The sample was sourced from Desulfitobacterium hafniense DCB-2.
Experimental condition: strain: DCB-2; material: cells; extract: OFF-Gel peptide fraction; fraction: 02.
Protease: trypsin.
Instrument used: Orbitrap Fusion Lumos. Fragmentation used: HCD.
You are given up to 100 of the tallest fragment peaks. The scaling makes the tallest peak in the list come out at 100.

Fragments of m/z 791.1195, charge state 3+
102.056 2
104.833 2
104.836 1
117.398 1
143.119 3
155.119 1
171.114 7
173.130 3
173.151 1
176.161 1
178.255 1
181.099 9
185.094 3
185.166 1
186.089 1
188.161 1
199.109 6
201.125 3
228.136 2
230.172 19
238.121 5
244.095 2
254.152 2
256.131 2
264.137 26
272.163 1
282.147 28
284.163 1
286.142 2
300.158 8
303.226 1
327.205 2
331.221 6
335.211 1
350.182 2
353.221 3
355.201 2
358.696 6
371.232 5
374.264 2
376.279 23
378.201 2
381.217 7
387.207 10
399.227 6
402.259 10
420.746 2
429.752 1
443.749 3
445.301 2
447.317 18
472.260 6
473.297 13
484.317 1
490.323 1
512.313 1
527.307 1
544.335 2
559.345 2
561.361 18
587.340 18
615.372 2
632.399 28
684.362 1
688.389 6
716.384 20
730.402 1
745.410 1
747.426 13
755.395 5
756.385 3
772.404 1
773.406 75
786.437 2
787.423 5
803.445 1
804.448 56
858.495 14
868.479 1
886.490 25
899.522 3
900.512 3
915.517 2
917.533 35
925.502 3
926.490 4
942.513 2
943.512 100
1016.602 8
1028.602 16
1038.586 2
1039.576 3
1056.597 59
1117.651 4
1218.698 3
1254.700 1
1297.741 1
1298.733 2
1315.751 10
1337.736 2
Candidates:
1) (+229.16)-TAANEGIGLPTTVIGDANAK(+229.16) (secure)
Modified residues: a TMT 6/10/11-plex tag on the N-terminus and a TMT 6/10/11-plex tag on K20
Chemical formula: C97[13C]8H177N25[15N]2O34
Theoretical neutral mass: 2370.3160 Da
Precursor error: +8.7 ppm
Bond coverage: 19 of 19
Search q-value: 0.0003
From protein: Basic membrane lipoprotein (Dhaf_2259, B8FSS9)
Taxon: Desulfitobacterium hafniense
Specificity: one end was not made by the enzyme
Order not fixed by the main ion series: none
Ion assignments:
* 102.056 = E immonium
* 143.119 = int GI-CO
* 171.114 = int GI
* 173.130 = int TV-CO
* 181.099 = int PT-H2O
* 186.089 = int AN
* 199.109 = int PT
* 201.125 = int TV
* 228.136 = int GIG
* 230.172 = tag ion
* 244.095 = int NE
* 282.147 = int EGI-H2O
* 286.142 = int IGD
* 300.158 = int EGI
* 303.226 = a1
* 331.221 = b1
* 371.232 = int TVIG
* 374.264 = a2
* 376.279 = y1
* 399.227 = int PTTV
* 402.259 = b2
* 445.301 = a3
* 447.317 = y2
* 473.297 = b3
* 512.313 = int PTTVI
* 544.335 = y3-NH3
* 559.345 = a4
* 561.361 = y3
* 587.340 = b4
* 615.372 = y4-NH3
* 632.399 = y4
* 688.389 = a5
* 716.384 = b5
* 730.402 = y5-NH3
* 745.410 = a6
* 747.426 = y5
* 755.395 = b6-H2O
* 756.385 = b6-NH3
* 773.406 = b6
* 786.437 = y6-H2O
* 787.423 = y6-NH3
* 804.448 = y6
* 858.495 = a7
* 868.479 = b7-H2O
* 886.490 = b7
* 899.522 = y7-H2O
* 900.512 = y7-NH3
* 915.517 = a8
* 917.533 = y7
* 925.502 = b8-H2O
* 926.490 = b8-NH3
* 943.512 = b8
* 1016.602 = y8
* 1028.602 = a9
* 1038.586 = b9-H2O
* 1039.576 = b9-NH3
* 1056.597 = b9
* 1117.651 = y9
* 1218.698 = y10
* 1254.700 = b11
* 1297.741 = y11-H2O
* 1298.733 = y11-NH3
* 1315.751 = y11
* 1337.736 = b12-H2O